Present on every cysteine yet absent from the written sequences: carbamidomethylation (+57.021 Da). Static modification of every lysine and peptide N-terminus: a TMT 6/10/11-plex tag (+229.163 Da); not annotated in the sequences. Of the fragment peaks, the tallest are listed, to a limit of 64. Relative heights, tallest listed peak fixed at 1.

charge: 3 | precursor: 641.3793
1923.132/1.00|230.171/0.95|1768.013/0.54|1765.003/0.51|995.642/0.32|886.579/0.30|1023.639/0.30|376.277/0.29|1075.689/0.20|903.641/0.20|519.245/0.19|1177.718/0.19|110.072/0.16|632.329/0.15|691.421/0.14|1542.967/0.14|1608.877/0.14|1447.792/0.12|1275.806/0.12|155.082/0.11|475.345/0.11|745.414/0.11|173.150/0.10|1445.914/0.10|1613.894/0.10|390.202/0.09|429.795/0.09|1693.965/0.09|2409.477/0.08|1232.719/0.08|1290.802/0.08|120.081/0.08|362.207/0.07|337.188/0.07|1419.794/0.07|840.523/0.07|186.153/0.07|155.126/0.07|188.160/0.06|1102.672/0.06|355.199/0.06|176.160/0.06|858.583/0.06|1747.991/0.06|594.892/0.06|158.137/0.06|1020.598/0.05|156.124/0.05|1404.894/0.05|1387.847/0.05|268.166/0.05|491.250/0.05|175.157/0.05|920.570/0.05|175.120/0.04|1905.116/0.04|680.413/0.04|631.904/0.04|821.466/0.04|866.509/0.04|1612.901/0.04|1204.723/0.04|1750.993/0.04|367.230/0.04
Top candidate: CELIKESEVK
Confidence: 0.99
Mods: only the fixed ones; Theoretical neutral mass: 1921.1163 Da; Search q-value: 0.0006; Source protein: Serine/threonine-protein phosphatase 4 catalytic subunit (PPP4C, P60510); Residues: 17-26; Neutral mass: 1921.116 Da; Stretches of unproven order: S7-E8
Peaks accounted for:
230.171	tag ion
362.207	a1
376.277	y1
390.202	b1
475.345	y2
491.250	a2
519.245	b2
632.329	b3
691.421	y4
745.414	b4
1102.672	b5
1177.718	y6
1290.802	y7
1419.794	a8
1447.792	b8

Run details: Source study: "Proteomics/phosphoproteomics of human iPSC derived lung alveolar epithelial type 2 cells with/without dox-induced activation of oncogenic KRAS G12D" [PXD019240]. Source organism: Homo sapiens. Sample details: strain: iPSC line with NKX2-1 GFP and SFTPC tdTomato reporters; material: iPSC-derived alveolar epithelial type 2 cells; genotype: doxycycline-inducible KRAS G12D in AAVS1; extract: whole proteome; tmt mix: doxycycline vs vehicle. Digest: trypsin. Acquisition was done on Q Exactive HF-X. The software merged each recognised isotope cluster into one peak at charge 1.